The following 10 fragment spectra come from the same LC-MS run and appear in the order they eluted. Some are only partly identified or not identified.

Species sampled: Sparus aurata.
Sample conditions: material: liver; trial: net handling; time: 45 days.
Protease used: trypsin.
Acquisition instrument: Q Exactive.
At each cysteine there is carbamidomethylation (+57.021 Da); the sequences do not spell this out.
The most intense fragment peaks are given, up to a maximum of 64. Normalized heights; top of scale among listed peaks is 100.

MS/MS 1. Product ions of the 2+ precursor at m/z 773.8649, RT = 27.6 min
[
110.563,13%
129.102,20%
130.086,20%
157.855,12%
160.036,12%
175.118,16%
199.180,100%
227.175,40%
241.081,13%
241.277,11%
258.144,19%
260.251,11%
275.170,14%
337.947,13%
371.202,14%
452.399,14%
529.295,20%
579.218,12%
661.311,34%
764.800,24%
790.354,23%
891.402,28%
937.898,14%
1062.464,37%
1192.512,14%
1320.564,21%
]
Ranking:
1. LLEEGNTEGAEEQK | 0.90
Fragment annotation:
* 275.170 = y2
* 661.311 = y6
* 790.354 = y7
* 891.402 = y8
* 1062.464 = y10
* 227.175 = b2
* 129.102 = y1-H2O
* 130.086 = y1-NH3
* 258.144 = y2-NH3
* 199.180 = a2

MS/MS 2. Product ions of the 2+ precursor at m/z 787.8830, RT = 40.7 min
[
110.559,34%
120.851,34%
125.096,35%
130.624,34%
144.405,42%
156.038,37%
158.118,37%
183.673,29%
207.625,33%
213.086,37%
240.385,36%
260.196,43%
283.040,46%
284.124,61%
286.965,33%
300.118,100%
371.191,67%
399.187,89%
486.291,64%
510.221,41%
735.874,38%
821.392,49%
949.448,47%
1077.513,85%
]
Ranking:
1. SPDVVQQCGGSVSVR | 0.90
Fragment annotation:
* 821.392 = y8
* 949.448 = y9
* 1077.513 = y10
* 300.118 = b3
* 399.187 = b4
* 371.191 = a4

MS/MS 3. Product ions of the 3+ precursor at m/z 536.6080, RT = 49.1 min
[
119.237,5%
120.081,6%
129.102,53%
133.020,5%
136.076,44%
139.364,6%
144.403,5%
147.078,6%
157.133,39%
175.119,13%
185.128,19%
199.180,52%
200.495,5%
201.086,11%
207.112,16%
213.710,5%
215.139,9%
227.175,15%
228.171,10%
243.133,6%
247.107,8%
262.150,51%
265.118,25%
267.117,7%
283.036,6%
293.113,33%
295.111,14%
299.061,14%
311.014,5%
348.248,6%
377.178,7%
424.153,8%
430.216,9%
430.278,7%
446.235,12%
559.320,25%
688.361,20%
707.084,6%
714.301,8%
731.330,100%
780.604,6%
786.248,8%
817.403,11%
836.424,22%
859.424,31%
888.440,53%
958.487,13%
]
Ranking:
1. IIEYMVKPQEDSR | 0.99
Fragment annotation:
* 175.119 = y1
* 262.150 = y2
* 377.178 = y3
* 731.330 = y6
* 859.424 = y7
* 430.216 = y7^2+
* 958.487 = y8
* 227.175 = b2
* 714.301 = y6-NH3
* 199.180 = a2
* 215.139 = internal IE-CO
* 228.171 = internal VK
* 243.133 = internal IE
* 265.118 = internal EY-CO
* 267.117 = internal YM-CO
* 293.113 = internal EY
* 295.111 = internal YM
* 424.153 = internal EYM
* 136.076 = immonium Y

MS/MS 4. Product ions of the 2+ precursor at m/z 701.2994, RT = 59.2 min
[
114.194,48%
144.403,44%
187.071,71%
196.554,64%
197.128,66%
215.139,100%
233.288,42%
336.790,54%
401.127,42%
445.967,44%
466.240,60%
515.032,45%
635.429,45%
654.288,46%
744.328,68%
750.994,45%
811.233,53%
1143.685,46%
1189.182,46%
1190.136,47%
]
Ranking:
1. ELGENDYDSGFR | 0.60
Fragment annotation:
* 466.240 = y4
* 744.328 = y6
* 215.139 = a2

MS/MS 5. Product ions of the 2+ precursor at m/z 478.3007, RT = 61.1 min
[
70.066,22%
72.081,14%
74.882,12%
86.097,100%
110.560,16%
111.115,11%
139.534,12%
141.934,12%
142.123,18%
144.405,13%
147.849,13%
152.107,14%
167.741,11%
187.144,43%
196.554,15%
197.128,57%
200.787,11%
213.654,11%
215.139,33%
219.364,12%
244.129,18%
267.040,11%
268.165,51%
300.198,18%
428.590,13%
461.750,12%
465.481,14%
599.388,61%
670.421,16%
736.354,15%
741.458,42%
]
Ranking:
1. LTAAPLLTR | 0.90
Fragment annotation:
* 599.388 = y5
* 300.198 = y5^2+
* 670.421 = y6
* 741.458 = y7
* 215.139 = b2
* 197.128 = b2-H2O
* 268.165 = b3-H2O
* 187.144 = a2
* 244.129 = internal TAA
* 70.066 = immonium P
* 86.097 = immonium L/I

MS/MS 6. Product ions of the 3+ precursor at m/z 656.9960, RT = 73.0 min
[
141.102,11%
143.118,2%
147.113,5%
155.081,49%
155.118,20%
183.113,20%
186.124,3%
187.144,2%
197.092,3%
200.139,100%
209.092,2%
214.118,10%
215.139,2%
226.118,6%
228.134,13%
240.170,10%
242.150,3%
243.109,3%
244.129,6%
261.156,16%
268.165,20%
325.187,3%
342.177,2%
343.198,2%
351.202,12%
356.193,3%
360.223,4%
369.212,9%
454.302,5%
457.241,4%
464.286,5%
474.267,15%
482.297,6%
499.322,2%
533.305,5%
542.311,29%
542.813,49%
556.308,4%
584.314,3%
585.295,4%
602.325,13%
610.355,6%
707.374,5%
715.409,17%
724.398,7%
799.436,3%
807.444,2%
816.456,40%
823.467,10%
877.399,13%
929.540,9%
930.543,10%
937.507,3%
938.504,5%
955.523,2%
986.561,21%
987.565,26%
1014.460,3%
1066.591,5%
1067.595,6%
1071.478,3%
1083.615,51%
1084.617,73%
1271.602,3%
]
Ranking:
1. VNVSGGAISLGHPIGMSGCR | 0.90
Fragment annotation:
* 877.399 = y8
* 1014.460 = y9
* 1071.478 = y10
* 1271.602 = y12
* 214.118 = b2
* 457.241 = b5
* 585.295 = b7
* 955.523 = b11
* 197.092 = b2-NH3
* 937.507 = b11-H2O
* 938.504 = b11-NH3
* 186.124 = a2
Apparently also in the isolation window: NIPGITLQNVNK, charge 2, m/z 655.88; its peaks: y1 147.113, b2 228.134, y2 261.156, b3 325.187, y3 360.223, y4 474.267, y5 602.325, y6 715.409, y7 816.456, y8 929.540, y9 986.561, y10 1083.615

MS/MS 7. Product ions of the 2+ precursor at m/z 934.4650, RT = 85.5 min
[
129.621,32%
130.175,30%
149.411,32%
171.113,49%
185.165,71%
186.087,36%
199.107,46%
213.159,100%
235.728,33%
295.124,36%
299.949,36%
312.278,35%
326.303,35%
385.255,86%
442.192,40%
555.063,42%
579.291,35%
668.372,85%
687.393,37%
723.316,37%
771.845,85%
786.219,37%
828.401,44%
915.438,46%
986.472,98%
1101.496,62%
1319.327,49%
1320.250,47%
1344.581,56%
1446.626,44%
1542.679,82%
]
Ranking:
1. LVIPTDQDASCPADLPR | 0.99
Fragment annotation:
* 385.255 = y3
* 668.372 = y6
* 828.401 = y7
* 915.438 = y8
* 986.472 = y9
* 1101.496 = y10
* 1344.581 = y12
* 723.316 = y13^2+
* 1542.679 = y14
* 771.845 = y14^2+
* 213.159 = b2
* 185.165 = a2
* 171.113 = internal PT-CO
* 199.107 = internal PT
* 442.192 = internal PTDQ

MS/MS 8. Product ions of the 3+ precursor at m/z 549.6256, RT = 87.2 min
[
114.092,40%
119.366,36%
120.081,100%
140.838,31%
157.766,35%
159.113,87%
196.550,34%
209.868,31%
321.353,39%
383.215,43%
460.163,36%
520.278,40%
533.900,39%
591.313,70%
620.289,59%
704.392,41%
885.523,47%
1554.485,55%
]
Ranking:
1. LSTDDLNALIAHAHR | 0.90
Fragment annotation:
* 383.215 = y3
* 520.278 = y4
* 591.313 = y5
* 704.392 = y6

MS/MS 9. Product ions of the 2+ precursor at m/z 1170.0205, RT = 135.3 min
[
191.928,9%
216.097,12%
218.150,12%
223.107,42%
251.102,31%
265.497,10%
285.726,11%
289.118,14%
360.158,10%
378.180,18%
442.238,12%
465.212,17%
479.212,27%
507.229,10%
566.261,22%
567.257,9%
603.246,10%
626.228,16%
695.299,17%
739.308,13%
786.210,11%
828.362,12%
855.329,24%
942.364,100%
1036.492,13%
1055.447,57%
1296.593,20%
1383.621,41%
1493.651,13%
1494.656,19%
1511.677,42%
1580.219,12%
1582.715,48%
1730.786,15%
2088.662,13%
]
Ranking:
1. SYLDMFAQSQLLSCETSCAK | 0.99
Fragment annotation:
* 218.150 = y2
* 378.180 = y3
* 465.212 = y4
* 566.261 = y5
* 695.299 = y6
* 855.329 = y7
* 942.364 = y8
* 1055.447 = y9
* 1296.593 = y11
* 1383.621 = y12
* 1511.677 = y13
* 1582.715 = y14
* 251.102 = b2
* 479.212 = b4
* 828.362 = b7
* 1494.656 = y13-NH3
* 739.308 = b6-H2O
* 223.107 = a2
* 216.097 = internal QS
* 360.158 = internal LDM
* 507.229 = internal LDMF

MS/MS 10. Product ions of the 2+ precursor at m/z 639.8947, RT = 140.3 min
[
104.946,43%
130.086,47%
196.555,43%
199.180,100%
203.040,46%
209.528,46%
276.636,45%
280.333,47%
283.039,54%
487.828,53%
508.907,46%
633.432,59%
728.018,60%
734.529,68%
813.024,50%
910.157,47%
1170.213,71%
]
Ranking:
1. LLQQYLFLLK | 0.60
Fragment annotation:
* 633.432 = y5
* 130.086 = y1-NH3
* 199.180 = a2